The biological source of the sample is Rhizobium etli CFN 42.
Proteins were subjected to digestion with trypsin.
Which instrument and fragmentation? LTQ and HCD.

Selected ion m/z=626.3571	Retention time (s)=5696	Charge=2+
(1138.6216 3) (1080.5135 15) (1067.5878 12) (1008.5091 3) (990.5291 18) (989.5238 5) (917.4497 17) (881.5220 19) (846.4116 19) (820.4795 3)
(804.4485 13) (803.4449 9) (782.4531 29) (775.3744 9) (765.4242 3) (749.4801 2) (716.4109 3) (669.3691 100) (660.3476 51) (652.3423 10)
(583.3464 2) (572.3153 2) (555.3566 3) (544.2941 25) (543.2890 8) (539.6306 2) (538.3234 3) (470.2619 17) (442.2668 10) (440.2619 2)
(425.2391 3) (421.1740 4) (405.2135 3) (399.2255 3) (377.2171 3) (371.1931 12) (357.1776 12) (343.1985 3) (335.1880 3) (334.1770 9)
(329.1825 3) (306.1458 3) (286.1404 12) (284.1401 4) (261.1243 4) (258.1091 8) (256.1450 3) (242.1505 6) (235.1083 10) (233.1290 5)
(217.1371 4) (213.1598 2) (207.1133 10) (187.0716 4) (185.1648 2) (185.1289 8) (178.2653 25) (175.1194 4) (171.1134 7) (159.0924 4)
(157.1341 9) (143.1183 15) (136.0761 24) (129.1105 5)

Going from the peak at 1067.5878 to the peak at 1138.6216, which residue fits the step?
The separation is 71.0338, consistent with alanine (A) at residue mass 71.0371.

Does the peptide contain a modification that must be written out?
No.

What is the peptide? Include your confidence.
#1 LAGEVIPSVRPN	0.99

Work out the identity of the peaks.
a2+ (157.13); b2+ (185.13); b3+ (242.15); internal AGE (258.11); internal GEV (286.14); y6++ (335.19); a4+ (343.20); internal AGEV (357.18); b4+ (371.19); internal GEVI (399.23); internal PSVR (440.26); a5+ (442.27); b5+ (470.26); y5+ (572.32); b6+ (583.35); y6-NH3+ (652.34); y6+ (669.37); y7-NH3+ (765.42); y7+ (782.45); y8+ (881.52); y10+ (1067.59); y11+ (1138.62)